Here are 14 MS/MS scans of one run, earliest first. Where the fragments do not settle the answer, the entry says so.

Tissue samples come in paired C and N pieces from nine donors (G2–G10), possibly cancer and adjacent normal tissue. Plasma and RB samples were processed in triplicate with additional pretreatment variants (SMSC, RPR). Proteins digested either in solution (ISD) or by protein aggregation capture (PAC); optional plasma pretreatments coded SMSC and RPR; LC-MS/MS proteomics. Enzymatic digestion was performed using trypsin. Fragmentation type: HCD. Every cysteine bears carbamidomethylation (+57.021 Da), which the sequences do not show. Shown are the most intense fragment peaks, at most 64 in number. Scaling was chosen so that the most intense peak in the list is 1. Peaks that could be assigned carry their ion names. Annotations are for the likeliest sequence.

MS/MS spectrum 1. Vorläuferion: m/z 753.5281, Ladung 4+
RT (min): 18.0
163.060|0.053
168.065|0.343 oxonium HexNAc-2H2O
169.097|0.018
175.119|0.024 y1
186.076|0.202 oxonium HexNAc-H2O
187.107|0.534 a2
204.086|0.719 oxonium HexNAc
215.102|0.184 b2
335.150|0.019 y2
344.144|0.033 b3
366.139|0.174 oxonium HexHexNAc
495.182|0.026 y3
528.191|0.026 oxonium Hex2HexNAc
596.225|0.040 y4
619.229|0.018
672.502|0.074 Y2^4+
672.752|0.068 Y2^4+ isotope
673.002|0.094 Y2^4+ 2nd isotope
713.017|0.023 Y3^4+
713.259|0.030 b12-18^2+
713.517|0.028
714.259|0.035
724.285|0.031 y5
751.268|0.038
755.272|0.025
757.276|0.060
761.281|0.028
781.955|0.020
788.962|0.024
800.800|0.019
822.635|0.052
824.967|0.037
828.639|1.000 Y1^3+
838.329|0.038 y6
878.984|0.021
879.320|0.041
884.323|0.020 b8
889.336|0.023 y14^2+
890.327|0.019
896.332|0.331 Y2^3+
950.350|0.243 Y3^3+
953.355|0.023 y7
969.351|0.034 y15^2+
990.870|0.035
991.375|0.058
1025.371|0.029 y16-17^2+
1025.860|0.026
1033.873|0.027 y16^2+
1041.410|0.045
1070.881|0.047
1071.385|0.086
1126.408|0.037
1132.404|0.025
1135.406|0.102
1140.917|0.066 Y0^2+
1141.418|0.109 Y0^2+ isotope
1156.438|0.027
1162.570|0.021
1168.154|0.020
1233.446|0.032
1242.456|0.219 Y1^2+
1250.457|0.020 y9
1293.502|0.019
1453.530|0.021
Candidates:
* DVECGEGHFCHDN(HexNAc2Hex2)QTCCR	90%
Calculated monoisotopic mass: 3010.0845 Da
Mass error: -0.4 ppm
Matched intensity: 81%
Cleavages seen: 12 of 17
Residues whose order the peaks leave open: D1-V2, G5-H8, C10-H11

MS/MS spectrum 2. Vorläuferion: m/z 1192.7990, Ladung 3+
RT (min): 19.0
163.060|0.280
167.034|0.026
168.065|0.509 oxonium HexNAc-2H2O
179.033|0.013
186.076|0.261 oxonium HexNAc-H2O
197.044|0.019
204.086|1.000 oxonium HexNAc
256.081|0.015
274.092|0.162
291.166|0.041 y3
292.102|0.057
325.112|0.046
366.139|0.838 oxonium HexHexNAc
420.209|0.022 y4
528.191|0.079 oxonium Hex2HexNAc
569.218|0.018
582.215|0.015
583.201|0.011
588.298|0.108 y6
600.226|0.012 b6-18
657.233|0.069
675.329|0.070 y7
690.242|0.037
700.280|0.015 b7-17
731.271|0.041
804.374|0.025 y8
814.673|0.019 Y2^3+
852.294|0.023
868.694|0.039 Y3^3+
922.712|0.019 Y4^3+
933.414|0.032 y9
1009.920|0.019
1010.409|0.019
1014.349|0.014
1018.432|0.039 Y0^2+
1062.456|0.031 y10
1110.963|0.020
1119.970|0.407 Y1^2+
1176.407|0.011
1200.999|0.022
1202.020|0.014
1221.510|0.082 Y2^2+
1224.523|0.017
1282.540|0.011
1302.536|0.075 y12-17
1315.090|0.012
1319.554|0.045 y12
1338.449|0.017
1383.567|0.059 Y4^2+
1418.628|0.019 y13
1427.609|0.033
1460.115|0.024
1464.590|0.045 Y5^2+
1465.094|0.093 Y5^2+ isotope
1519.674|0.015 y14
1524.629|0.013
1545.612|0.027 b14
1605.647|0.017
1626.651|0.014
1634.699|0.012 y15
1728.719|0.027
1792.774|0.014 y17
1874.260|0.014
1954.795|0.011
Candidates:
* ENGTDTVQEEEESPAEGSK, glycosylated (about 1541 Da of glycan, composition uncertain)	90%

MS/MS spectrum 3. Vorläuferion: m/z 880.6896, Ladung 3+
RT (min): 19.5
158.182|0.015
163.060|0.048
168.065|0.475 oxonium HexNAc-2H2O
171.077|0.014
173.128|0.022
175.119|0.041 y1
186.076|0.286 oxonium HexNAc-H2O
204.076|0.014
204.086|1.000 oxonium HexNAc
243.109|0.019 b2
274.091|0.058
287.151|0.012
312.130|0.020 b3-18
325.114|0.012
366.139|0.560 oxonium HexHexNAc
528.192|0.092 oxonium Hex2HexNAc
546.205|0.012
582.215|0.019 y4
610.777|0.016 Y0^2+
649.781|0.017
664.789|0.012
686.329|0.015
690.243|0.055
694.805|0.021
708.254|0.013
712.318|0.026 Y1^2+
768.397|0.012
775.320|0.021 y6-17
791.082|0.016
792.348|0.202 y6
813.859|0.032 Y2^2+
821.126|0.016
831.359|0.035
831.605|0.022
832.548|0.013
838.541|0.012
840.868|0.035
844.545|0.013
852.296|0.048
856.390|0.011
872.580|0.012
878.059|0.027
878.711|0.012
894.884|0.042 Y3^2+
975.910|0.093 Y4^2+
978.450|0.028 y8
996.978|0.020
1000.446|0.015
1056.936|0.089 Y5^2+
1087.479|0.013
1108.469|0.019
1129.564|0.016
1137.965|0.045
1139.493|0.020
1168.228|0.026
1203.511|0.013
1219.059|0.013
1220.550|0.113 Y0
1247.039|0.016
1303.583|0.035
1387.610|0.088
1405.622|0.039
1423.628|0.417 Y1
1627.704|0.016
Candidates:
* NQSVPLSCCR with an N-glycan of about 1420 Da, composition not settled	90%

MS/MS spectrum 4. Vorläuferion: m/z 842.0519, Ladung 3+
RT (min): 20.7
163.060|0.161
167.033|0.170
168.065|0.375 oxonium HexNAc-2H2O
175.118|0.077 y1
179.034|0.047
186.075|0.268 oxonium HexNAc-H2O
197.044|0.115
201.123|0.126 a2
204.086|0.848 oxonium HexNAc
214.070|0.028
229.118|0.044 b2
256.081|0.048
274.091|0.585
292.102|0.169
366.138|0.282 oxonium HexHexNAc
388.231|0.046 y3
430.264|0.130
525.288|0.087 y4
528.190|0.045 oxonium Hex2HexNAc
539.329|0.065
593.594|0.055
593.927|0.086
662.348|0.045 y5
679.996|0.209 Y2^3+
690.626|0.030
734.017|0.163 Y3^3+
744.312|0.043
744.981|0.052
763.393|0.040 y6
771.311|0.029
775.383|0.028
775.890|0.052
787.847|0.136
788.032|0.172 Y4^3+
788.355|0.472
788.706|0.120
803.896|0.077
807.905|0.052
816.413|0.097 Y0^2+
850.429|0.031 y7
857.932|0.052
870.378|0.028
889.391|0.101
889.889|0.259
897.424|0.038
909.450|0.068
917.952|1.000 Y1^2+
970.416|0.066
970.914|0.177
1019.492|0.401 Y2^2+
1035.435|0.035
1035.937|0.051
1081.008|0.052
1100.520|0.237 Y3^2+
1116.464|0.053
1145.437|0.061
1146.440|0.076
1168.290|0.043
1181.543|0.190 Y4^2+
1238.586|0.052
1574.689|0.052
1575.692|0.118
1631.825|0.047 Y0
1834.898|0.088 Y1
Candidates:
* DLGPTLANSTHHNVR with an N-glycan of about 892 Da, composition not settled	90%

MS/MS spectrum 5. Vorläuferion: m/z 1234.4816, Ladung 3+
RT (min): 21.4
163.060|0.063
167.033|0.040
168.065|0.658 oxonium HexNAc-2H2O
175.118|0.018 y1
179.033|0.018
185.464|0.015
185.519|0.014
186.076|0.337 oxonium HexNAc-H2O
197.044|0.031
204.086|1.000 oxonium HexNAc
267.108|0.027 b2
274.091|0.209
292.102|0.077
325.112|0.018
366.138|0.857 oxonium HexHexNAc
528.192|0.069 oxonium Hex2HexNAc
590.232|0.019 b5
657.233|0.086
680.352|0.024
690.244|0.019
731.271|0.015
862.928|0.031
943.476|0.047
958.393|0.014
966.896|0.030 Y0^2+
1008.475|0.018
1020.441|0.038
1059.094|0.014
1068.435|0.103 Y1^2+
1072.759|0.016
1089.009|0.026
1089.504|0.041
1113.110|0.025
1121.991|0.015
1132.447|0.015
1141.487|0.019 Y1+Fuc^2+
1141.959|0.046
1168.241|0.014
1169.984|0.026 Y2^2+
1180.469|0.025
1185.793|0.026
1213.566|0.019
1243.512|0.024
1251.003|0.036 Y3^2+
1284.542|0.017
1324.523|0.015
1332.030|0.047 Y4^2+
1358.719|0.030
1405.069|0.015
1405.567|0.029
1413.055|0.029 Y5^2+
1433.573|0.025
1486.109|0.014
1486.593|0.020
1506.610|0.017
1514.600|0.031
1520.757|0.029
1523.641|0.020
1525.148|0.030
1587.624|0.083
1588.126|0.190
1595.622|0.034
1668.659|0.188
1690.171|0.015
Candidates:
* HEEGHMLNCTCFGQGR, glycosylated (about 1769 Da of glycan, composition uncertain)	90%

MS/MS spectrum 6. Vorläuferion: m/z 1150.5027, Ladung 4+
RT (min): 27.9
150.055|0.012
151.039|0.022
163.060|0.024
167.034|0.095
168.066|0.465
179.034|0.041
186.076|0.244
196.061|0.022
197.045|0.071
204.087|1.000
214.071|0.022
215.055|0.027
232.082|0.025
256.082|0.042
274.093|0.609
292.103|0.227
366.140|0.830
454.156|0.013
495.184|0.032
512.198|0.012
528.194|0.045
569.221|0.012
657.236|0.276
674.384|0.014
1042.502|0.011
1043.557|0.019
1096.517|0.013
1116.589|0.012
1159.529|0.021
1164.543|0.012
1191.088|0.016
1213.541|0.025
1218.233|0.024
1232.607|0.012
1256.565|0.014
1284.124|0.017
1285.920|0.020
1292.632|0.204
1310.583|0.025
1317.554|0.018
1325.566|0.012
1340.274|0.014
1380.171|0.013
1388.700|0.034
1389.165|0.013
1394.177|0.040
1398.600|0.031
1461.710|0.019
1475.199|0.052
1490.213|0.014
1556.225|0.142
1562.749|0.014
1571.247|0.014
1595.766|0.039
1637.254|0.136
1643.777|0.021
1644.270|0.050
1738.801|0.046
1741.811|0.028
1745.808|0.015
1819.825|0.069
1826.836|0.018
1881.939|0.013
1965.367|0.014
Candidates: no peptide assigned

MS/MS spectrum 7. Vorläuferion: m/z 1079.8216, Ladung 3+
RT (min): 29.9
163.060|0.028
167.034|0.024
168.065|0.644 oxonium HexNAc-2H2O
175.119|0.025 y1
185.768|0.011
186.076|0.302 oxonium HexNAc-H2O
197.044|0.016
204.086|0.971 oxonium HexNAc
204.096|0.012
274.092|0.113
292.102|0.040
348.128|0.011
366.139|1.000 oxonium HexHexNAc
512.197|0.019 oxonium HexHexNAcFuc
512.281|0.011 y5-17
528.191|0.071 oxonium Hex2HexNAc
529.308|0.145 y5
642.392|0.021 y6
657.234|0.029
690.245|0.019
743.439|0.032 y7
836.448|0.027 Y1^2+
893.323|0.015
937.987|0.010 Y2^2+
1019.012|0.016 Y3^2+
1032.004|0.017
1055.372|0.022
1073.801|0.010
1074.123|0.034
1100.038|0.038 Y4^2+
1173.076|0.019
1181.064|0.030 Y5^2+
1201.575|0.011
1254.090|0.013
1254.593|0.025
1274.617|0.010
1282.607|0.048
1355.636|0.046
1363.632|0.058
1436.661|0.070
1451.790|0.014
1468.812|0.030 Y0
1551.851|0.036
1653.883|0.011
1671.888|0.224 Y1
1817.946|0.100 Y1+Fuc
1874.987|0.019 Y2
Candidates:
* VEAAQNLTLPGSLR plus an N-glycan near 1769 Da; its composition is open	90%

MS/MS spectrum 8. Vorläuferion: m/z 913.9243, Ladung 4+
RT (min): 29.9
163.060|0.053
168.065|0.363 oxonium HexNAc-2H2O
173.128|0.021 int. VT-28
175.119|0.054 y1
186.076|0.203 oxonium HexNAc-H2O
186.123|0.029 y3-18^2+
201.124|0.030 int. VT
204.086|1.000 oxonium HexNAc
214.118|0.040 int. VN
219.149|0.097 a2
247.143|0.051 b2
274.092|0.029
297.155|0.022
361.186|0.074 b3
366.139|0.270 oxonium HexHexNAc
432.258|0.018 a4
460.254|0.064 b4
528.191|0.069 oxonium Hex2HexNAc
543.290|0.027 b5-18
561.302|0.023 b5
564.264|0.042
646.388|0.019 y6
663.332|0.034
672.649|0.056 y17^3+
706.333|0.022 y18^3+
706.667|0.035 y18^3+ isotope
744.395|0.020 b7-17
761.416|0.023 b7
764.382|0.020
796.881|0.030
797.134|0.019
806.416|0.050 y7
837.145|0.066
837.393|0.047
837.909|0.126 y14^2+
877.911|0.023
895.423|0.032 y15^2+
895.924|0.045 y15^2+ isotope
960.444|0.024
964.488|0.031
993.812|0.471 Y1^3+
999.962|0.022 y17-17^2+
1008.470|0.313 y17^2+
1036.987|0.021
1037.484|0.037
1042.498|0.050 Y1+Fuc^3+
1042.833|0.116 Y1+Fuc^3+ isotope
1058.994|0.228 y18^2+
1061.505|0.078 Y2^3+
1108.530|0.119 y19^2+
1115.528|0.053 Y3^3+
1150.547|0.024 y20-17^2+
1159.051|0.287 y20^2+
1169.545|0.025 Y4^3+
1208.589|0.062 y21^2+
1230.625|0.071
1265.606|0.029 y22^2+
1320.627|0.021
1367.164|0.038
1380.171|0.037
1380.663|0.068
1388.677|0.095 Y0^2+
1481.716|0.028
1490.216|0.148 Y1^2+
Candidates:
* FVNVTVTPEDQCRPNNVCTGVLTR with an N-glycan of composition HexNAc2Hex2Fuc1 (+876.322 Da) (unlocalised)	90%

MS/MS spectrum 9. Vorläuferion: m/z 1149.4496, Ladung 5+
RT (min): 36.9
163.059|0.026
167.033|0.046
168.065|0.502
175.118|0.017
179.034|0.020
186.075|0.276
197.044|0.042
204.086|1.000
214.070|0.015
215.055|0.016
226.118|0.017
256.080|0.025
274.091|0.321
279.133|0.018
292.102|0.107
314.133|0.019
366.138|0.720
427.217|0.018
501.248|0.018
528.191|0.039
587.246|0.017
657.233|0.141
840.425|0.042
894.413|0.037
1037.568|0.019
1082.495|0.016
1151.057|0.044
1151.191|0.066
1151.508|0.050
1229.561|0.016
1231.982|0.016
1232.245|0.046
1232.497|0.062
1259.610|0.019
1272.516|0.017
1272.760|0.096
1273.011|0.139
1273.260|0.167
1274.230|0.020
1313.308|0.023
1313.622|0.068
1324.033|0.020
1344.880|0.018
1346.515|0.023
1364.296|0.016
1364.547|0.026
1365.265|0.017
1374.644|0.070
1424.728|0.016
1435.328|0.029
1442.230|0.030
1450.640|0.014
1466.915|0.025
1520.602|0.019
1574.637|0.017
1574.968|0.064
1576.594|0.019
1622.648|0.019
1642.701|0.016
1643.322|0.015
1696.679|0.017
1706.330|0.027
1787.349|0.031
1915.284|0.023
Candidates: not identified

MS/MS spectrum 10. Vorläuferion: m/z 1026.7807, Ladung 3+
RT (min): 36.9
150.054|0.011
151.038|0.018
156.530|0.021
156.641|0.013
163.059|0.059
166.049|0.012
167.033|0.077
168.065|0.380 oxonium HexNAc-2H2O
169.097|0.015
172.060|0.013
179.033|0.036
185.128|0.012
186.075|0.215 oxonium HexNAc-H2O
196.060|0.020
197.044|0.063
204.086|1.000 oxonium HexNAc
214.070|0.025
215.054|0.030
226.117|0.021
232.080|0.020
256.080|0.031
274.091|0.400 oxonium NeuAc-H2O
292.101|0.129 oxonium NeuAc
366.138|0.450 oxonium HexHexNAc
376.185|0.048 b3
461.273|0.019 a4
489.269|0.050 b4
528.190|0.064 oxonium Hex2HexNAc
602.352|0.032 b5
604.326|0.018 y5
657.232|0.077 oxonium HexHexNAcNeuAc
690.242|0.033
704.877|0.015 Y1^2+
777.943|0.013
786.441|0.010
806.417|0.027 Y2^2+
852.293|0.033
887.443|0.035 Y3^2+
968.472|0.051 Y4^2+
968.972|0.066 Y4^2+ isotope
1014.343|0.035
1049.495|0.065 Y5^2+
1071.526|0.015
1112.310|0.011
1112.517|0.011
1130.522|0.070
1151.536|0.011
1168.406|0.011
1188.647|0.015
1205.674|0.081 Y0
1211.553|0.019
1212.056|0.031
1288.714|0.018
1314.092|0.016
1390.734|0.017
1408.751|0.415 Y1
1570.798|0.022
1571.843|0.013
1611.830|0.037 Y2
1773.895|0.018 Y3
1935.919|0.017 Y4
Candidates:
* LDFIILN(HexNAc3Hex6NeuAc1)ETK	90%
Calculated monoisotopic mass: 3077.3208 Da
Mass error: -0.2 ppm
Matched intensity: 80%
Cleavages seen: 3 of 9
Residues whose order the peaks leave open: L1-F3, L6-K10

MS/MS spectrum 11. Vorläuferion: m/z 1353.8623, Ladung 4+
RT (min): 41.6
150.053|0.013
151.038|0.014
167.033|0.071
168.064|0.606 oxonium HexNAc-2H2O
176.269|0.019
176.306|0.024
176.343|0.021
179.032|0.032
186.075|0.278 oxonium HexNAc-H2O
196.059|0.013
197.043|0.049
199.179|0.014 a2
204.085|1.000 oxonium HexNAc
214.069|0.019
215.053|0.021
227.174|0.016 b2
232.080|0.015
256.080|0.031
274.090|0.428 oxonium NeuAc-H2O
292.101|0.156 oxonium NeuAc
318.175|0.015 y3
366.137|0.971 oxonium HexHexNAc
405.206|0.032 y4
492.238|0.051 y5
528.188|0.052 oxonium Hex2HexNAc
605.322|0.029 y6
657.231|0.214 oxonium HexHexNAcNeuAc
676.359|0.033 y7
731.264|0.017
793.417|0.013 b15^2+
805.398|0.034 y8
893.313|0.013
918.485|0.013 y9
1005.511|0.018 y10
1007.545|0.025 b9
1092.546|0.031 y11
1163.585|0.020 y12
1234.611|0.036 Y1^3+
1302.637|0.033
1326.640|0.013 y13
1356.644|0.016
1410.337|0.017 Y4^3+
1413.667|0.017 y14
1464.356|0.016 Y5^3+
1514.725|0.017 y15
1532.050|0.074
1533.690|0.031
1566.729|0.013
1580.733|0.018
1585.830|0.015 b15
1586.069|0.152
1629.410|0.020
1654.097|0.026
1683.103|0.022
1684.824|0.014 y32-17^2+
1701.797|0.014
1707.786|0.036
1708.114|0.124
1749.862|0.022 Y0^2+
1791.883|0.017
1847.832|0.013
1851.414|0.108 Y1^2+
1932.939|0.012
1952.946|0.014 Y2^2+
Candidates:
* LLLSQLDSHPSHSAVVN(HexNAc4Hex5NeuAc1)WTSYASSIEALSSGNK	90%
Calculated monoisotopic mass: 5411.4197 Da
Mass error: +0.1 ppm
Matched intensity: 81%
Cleavages seen: 16 of 32
Residues whose order the peaks leave open: L3-H9, P10-V15, V16-W18, G31-K33

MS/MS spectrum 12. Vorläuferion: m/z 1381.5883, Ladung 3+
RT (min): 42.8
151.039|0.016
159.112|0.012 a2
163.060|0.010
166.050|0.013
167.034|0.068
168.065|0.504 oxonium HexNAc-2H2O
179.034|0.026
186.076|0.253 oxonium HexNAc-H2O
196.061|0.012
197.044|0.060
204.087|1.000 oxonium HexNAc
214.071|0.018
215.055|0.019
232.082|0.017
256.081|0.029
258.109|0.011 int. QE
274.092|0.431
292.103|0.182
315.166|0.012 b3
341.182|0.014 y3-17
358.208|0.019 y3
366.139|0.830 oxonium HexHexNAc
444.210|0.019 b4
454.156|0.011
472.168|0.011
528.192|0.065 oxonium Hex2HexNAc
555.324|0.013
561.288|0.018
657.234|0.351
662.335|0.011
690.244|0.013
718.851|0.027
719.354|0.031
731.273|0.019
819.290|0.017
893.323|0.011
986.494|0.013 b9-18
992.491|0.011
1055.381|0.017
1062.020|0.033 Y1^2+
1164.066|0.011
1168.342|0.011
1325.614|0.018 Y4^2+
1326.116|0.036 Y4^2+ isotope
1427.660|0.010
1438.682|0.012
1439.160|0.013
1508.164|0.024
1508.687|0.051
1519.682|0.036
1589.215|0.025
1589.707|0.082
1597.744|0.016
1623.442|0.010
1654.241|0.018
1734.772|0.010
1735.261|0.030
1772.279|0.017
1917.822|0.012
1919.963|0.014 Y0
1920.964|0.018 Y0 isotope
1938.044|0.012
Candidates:
* SVQEIQATFFYFTPNK, glycosylated (about 2223 Da of glycan, composition uncertain)	90%

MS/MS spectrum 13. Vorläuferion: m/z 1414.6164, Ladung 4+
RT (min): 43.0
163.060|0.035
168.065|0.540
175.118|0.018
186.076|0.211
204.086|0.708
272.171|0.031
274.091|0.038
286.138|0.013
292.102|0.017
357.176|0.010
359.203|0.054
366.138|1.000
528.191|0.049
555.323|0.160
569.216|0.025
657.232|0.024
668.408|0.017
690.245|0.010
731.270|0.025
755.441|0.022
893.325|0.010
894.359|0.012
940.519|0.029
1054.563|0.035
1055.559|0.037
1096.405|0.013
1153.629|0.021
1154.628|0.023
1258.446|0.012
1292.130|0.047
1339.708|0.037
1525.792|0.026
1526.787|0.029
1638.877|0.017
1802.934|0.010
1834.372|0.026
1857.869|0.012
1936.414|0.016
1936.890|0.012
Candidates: no peptide assigned

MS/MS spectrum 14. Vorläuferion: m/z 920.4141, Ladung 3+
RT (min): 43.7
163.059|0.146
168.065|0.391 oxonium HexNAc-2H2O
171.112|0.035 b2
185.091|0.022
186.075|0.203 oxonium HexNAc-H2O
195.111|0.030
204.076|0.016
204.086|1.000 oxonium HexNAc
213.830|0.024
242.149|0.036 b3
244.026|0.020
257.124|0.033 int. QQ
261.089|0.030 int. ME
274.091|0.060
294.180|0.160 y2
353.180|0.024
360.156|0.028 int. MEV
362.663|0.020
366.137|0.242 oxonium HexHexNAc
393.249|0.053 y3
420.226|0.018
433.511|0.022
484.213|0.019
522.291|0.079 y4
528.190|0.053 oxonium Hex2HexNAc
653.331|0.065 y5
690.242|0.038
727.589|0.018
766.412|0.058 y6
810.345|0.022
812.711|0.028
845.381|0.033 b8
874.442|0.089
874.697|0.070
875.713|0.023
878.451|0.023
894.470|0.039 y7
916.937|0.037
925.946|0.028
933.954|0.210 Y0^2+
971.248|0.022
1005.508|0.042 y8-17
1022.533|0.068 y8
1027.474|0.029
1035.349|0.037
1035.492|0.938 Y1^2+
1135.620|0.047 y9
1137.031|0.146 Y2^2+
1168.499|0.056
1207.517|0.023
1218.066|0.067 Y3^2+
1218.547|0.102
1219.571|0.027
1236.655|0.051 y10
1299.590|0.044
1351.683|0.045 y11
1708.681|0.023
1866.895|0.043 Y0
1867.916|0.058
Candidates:
* LGACN(HexNAc2Hex3)DTLQQLMEVFK	90%
Calculated monoisotopic mass: 2758.2188 Da
Mass error: +0.6 ppm
Matched intensity: 78%
Cleavages seen: 12 of 15
Residues whose order the peaks leave open: L1-G2, C4-N5, F15-K16